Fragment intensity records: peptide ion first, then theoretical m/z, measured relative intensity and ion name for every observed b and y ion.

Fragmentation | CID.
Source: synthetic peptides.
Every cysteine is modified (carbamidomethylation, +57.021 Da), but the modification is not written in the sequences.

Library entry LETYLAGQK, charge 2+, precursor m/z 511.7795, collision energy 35
243.134:0.410 <b(2)>
332.193:0.120 <y(3)>
344.182:0.080 <b(3)>
390.716:0.050 <y(7)++>
403.230:0.140 <y(4)>
455.237:0.020 <y(8)++>
516.314:0.030 <y(5)>
620.329:0.050 <b(5)>
679.377:0.170 <y(6)>
691.366:0.060 <b(6)>
780.425:1.000 <y(7)>
876.446:0.040 <b(8)>
909.468:0.040 <y(8)>

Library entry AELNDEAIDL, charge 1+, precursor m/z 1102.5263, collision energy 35
428.214:0.020 <b(4)>
543.241:0.110 <b(5)>
560.293:0.020 <y(5)>
672.284:0.120 <b(6)>
675.320:0.020 <y(6)>
743.321:0.380 <b(7)>
789.362:0.030 <y(7)>
856.405:1.000 <b(8)>
902.447:0.100 <y(8)>
971.432:0.880 <b(9)>

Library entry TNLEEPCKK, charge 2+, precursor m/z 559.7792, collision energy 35
216.098:0.381 <b(2)>
275.208:0.048 <y(2)>
329.182:0.143 <b(3)>
435.238:0.048 <y(3)>
452.234:0.428 <y(7)++>
458.225:0.381 <b(4)>
486.726:0.143 <b(8)++>
509.255:0.286 <y(8)++>
532.291:1.000 <y(4)>
587.267:0.190 <b(5)>
661.334:0.333 <y(5)>
684.320:0.048 <b(6)>
790.376:0.571 <y(6)>
844.351:0.143 <b(7)>
903.460:0.428 <y(7)>
972.445:0.143 <b(8)>

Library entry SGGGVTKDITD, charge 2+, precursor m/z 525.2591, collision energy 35
202.082:0.020 <b(3)>
235.092:0.310 <y(2)>
259.104:0.070 <b(4)>
296.153:0.010 <y(5)++>
348.177:0.010 <y(3)>
358.172:0.360 <b(5)>
396.211:0.060 <y(7)++>
408.217:0.100 <b(9)++>
424.722:0.020 <y(8)++>
453.232:0.060 <y(9)++>
458.740:1.000 <b(10)++>
459.220:0.560 <b(6)>
463.203:0.050 <y(4)>
481.743:0.110 <y(10)++>
587.315:0.080 <b(7)>
591.298:0.130 <y(5)>
692.346:0.920 <y(6)>
702.342:0.060 <b(8)>
791.415:0.080 <y(7)>
815.426:0.930 <b(9)>
848.436:0.050 <y(8)>
905.457:0.030 <y(9)>
916.473:0.210 <b(10)>

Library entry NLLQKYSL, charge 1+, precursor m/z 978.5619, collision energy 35
341.218:0.100 <b(3)>
469.277:0.140 <b(4)>
510.292:0.220 <y(4)>
597.372:0.130 <b(5)>
638.351:0.120 <y(5)>
751.435:0.130 <y(6)>
760.435:1.000 <b(6)>
847.467:0.660 <b(7)>
864.519:0.040 <y(7)>

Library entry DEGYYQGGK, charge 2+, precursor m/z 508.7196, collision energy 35
204.134:0.020 <y(2)>
245.077:0.430 <b(2)>
261.156:0.140 <y(3)>
276.642:0.060 <y(5)++>
302.098:0.100 <b(3)>
358.174:0.030 <y(6)++>
386.685:0.030 <y(7)++>
389.214:0.130 <y(4)>
451.206:0.040 <y(8)++>
465.162:0.240 <b(4)>
552.278:0.580 <y(5)>
628.225:0.060 <b(5)>
715.341:0.140 <y(6)>
756.284:0.080 <b(6)>
772.362:1.000 <y(7)>
813.305:0.010 <b(7)>
870.326:0.030 <b(8)>
901.405:0.020 <y(8)>

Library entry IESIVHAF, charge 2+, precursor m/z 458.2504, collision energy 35
166.086:0.020 <y(1)>
237.123:0.030 <y(2)>
243.134:0.450 <b(2)>
330.166:0.040 <b(3)>
374.182:0.050 <y(3)>
375.711:0.040 <b(7)++>
401.708:0.010 <y(7)++>
443.250:0.020 <b(4)>
473.251:0.100 <y(4)>
586.335:0.050 <y(5)>
673.367:1.000 <y(6)>
679.377:0.030 <b(6)>
750.414:0.030 <b(7)>
802.409:0.070 <y(7)>

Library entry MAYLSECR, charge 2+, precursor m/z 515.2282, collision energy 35
175.119:0.100 <y(1)>
203.085:0.180 <b(2)>
335.150:0.100 <y(2)>
366.148:0.460 <b(3)>
414.189:0.340 <y(6)++>
449.708:0.030 <y(7)++>
464.192:0.210 <y(3)>
479.232:0.340 <b(4)>
551.224:1.000 <y(4)>
566.264:0.080 <b(5)>
664.308:0.510 <y(5)>
695.307:0.040 <b(6)>
827.372:0.760 <y(6)>
855.338:0.020 <b(7)>
898.409:0.130 <y(7)>

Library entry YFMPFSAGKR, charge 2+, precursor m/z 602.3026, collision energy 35
175.119:0.010 <y(1)>
311.139:0.400 <b(2)>
333.190:0.030 <y(6)++>
360.235:0.020 <y(3)>
381.716:0.140 <y(7)++>
431.272:0.020 <y(4)>
442.180:0.070 <b(3)>
447.237:0.530 <y(8)++>
518.305:0.060 <y(5)>
520.771:0.080 <y(9)++>
665.373:0.040 <y(6)>
686.301:0.010 <b(5)>
762.426:1.000 <y(7)>
773.333:0.030 <b(6)>
844.370:0.010 <b(7)>
893.466:0.220 <y(8)>
1029.486:0.020 <b(9)>
1040.535:0.010 <y(9)>

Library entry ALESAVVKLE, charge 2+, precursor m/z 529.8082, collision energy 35
185.128:0.120 <b(2)>
261.145:0.330 <y(2)>
314.171:0.100 <b(3)>
389.239:0.560 <y(3)>
399.740:0.060 <b(8)++>
401.203:0.070 <b(4)>
437.748:0.130 <y(8)++>
456.282:0.080 <b(9)++>
472.240:0.460 <b(5)>
488.308:0.580 <y(4)>
494.290:0.070 <y(9)++>
571.309:0.410 <b(6)>
587.376:1.000 <y(5)>
658.413:0.200 <y(6)>
670.377:0.570 <b(7)>
745.445:0.370 <y(7)>
798.472:0.380 <b(8)>
874.488:0.260 <y(8)>
911.556:0.470 <b(9)>

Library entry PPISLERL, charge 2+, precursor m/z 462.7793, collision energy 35
195.113:0.030 <b(2)>
288.203:0.070 <y(2)>
308.197:0.070 <b(3)>
309.184:0.010 <y(5)++>
395.229:0.020 <b(4)>
397.232:0.110 <b(7)++>
414.253:1.000 <y(7)++>
417.246:0.060 <y(3)>
508.313:0.020 <b(5)>
530.330:0.090 <y(4)>
617.362:0.690 <y(5)>
637.356:0.060 <b(6)>
730.446:0.250 <y(6)>
827.499:0.430 <y(7)>

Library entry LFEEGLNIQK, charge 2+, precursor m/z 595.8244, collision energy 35
261.160:0.390 <b(2)>
275.171:0.080 <y(2)>
388.255:0.100 <y(3)>
390.202:0.120 <b(3)>
465.748:0.070 <y(8)++>
502.298:0.360 <y(4)>
519.245:0.170 <b(4)>
539.282:0.190 <y(9)++>
576.266:0.050 <b(5)>
615.382:0.110 <y(5)>
672.404:0.500 <y(6)>
689.350:0.150 <b(6)>
801.446:0.460 <y(7)>
803.393:0.060 <b(7)>
916.477:0.090 <b(8)>
930.489:1.000 <y(8)>
1044.536:0.170 <b(9)>
1077.557:0.060 <y(9)>

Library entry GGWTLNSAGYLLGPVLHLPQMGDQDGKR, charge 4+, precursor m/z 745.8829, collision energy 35
301.130:0.030 <b(3)>
302.164:0.010 <y(5)++>
402.177:0.050 <b(4)>
498.921:0.020 <y(13)+++>
515.261:0.070 <b(5)>
564.295:0.120 <y(15)+++>
566.264:0.040 <y(10)++>
583.302:0.110 <y(16)+++>
603.321:0.020 <y(5)>
620.996:0.090 <y(17)+++>
622.806:0.030 <y(11)++>
629.304:0.020 <b(6)>
658.691:0.060 <y(18)+++>
691.336:0.060 <y(12)++>
713.046:0.130 <y(19)+++>
716.336:0.020 <b(7)>
732.053:0.210 <y(20)+++>
755.732:0.030 <y(21)+++>
784.742:0.240 <y(22)+++>
787.373:0.020 <b(8)>
822.757:1.000 <y(23)+++>
844.395:0.010 <b(9)>
845.938:0.460 <y(15)++>
860.451:0.370 <y(24)+++>
868.960:0.010 <b(17)++>
874.449:0.620 <y(16)++>
894.134:0.800 <y(25)+++>
906.410:0.010 <y(8)>
930.991:0.260 <y(17)++>
956.160:0.030 <y(26)+++>
987.533:0.110 <y(18)++>
1069.065:0.040 <y(19)++>
1097.576:0.070 <y(20)++>
1103.578:0.030 <b(21)++>
1131.521:0.010 <y(10)>
1133.094:0.020 <y(21)++>
1233.626:0.020 <b(12)>